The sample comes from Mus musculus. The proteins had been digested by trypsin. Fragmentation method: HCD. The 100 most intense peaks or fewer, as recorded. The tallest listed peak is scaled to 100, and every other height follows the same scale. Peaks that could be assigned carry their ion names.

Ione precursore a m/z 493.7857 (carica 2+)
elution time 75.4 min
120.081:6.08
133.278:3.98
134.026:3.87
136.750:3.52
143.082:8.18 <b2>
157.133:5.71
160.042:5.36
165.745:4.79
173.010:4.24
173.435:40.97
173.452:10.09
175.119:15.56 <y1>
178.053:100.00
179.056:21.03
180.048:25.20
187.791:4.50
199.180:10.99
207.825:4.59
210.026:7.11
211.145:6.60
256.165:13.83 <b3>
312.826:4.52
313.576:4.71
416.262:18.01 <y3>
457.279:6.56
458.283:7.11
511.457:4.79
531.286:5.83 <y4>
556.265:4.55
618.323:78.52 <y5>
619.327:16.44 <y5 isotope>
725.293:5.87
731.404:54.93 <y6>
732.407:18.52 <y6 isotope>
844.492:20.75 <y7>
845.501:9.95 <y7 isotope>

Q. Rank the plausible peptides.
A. AALLSDQLR - almost certain

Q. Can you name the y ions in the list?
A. y1, y3, y4, y5, y6 and y7.

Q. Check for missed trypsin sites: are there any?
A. It has none.